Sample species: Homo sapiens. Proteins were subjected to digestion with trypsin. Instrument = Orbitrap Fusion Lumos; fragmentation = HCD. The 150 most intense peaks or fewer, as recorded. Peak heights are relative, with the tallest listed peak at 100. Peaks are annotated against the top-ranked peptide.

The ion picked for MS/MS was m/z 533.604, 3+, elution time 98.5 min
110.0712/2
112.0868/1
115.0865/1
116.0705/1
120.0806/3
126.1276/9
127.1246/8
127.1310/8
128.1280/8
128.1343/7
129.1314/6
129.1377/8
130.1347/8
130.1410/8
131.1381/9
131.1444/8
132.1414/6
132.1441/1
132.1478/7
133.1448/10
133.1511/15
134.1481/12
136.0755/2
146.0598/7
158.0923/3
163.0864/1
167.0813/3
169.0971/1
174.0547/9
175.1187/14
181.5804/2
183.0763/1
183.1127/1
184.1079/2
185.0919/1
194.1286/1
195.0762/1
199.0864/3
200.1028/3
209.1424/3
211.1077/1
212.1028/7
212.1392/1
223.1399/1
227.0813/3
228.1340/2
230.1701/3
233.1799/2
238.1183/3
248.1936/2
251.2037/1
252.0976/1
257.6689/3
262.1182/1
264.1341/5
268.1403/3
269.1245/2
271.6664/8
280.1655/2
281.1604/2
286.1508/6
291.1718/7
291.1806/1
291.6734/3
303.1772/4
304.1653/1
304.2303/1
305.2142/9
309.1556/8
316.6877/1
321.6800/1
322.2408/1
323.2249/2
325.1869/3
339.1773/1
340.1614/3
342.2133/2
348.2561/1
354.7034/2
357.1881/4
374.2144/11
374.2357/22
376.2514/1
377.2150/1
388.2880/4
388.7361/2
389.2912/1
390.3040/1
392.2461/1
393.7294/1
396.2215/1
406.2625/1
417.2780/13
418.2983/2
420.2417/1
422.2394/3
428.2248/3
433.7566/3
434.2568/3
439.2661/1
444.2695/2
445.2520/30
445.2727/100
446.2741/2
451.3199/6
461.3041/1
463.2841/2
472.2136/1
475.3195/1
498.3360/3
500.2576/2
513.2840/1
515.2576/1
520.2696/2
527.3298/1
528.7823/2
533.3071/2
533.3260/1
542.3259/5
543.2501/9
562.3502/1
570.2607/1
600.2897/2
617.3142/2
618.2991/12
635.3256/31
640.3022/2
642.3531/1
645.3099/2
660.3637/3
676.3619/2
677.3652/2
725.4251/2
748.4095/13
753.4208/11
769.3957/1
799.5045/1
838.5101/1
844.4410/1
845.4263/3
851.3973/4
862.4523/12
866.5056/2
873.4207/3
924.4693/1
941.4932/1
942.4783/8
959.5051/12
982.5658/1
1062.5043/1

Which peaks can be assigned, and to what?
y1 +R 175.1187, y3 +GA 303.1772, y6 +S(ph)GK(tmtpro) 959.5051, y7²⁺ +P 528.7823, b1 +(tmtpro)-A 376.2514, b2 +S(ph) 543.2501, b3 +P 640.3022, y1-NH3 158.0923, y3-NH3 286.1508, y6-H2O 941.4932, y6-NH3 942.4783, y7-NH3²⁺ 520.2696, b2-H3PO4 445.2727, b3-H3PO4 542.3259, a1 348.2561, a2 515.2576, immonium R-NH3 112.0868, tag ion 305.2142, tag reporter 126.1276, tag reporter 127.1246, tag reporter 127.1310, tag reporter 128.1280, tag reporter 128.1343, tag reporter 129.1314, tag reporter 129.1377, tag reporter 130.1347, tag reporter 130.1410, tag reporter 131.1381, tag reporter 131.1444, tag reporter 132.1414, tag reporter 132.1441, tag reporter 132.1478, tag reporter 133.1448, tag reporter 133.1511, tag reporter 134.1481, b2-H3PO4 iso1 446.2741

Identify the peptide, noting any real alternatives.
1) (tmtpro)-AS(ph)PS(ph)GK(tmtpro)GAR: 0.98

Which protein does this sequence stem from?
Beclin 1-associated autophagy-related key regulator (ATG14, Q6ZNE5), residues 2 to 10.

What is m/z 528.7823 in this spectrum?
The ion observed at m/z 528.7823 is y7²⁺. It represents the last 7 residues (PSGKGAR), charge 2+.

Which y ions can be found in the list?
y1, y3, y6 and y7.

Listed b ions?
b1, b2 and b3.